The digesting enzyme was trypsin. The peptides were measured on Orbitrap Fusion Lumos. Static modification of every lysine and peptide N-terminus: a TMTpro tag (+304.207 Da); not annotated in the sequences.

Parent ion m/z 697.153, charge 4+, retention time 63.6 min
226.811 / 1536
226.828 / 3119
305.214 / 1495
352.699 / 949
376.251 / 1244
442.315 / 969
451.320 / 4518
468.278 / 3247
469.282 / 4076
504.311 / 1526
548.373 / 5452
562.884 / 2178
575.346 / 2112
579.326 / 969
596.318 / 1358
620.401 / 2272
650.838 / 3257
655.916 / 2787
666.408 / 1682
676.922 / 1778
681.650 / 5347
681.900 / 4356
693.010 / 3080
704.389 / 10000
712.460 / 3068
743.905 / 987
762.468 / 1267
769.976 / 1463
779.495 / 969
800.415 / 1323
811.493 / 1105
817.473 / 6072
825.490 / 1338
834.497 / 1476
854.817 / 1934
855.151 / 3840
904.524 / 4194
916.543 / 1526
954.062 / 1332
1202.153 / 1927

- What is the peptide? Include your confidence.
  AAGAELVGMEDLAEQIKK
How sure: almost certain, 99%

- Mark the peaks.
  305.21 intact tag, 376.25 b1, 442.32 y2 2+, 451.32 y1, 504.31 b3, 562.88 y4 2+, 575.35 b4, 704.39 b5, 817.47 b6, 916.54 b7

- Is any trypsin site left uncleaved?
  1, located after K17.

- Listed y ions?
  y1, y2 and y4.

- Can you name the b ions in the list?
  b1, b3, b4, b5, b6 and b7.